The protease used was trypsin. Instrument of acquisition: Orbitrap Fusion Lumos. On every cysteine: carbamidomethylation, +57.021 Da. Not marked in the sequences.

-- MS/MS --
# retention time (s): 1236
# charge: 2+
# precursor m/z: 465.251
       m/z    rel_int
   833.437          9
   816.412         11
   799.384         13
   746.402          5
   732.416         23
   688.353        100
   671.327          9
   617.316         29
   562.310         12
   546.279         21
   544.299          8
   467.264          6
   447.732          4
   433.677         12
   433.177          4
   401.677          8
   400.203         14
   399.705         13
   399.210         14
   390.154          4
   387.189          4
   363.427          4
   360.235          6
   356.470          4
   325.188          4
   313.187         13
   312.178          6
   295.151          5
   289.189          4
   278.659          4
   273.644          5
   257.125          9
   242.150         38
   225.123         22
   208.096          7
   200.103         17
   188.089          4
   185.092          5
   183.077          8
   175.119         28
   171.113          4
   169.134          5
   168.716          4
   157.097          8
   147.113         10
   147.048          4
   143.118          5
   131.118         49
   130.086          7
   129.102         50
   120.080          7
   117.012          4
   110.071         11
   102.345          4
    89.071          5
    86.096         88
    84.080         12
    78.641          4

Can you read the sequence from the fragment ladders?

The precursor has m/z 465.251 and charge 2+, which gives a neutral mass of 928.487 Da.

The y series goes from the C-terminus, and its starting value is water plus a proton (19.018):
y1 175.119: +156.101 = R
y2 312.178: +137.059 = H
y3 399.210: +87.032 = S
y4 546.279: +147.069 = F
y5 617.316: +71.037 = A
y6 688.353: +71.037 = A
y7 816.412: +128.059 = Q
Last y -> MH+ (whole peptide): 113.08 = L/I

From the N-terminus, the b series, with one proton (1.007) as its origin:
b2 242.150: +241.143 = a gap, perhaps L/I + Q
b3 313.187: +71.037 = A

Peptide matched to the spectrum: LQAAFSHR, computed mass 928.488 Da. Telling L from I takes more than these masses.

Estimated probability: 0.99
Fragment ions: {"y6": 688.353, "imm(L/I)": 86.096, "b2": 242.150, "y5": 617.316, "y1": 175.119, "b2-NH3": 225.123, "y4": 546.279, "int(QA)": 200.103, "y3": 399.210, "b3": 313.187, "y7-NH3": 799.384, "y7-H2O(2+)": 399.705, "y7": 816.412, "imm(H)": 110.071, "y6-NH3": 671.327, "imm(F)": 120.080, "y2": 312.178, "y2-NH3": 295.151, "y4(2+)": 273.644}